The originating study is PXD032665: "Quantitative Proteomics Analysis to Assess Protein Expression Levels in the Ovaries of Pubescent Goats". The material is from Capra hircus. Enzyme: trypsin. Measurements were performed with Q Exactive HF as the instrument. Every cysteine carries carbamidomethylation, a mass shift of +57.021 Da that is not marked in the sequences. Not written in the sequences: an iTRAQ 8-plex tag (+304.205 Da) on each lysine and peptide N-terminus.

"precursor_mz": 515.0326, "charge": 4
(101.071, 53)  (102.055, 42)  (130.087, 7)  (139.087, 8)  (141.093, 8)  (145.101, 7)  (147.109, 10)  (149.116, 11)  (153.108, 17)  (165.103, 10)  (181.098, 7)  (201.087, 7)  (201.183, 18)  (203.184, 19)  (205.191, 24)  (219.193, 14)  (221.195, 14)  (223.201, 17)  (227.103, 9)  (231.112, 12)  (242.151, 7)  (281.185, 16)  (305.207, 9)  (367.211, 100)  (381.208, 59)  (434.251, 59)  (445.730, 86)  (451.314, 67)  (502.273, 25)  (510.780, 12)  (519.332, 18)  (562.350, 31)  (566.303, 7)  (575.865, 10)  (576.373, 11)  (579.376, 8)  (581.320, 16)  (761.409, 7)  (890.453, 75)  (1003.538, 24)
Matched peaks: y1 +K (451.314), y2 +Q (579.376), b1 +E (434.251), b2 +F (581.320), b4 +T(-h2o)P (761.409), b5 +E (890.453), b6 +L (1003.538), y2-NH3 (562.350), prec-NH3 4+ (510.780), Imm-Q (101.071), Imm-E (102.055)
Best candidate: EFT(-h2o)PELQAEFQK
Chance of being right: 75%
Other candidates: EFTPE(-h2o)LQAEFQK 10%
The doubt is over which residue is modified.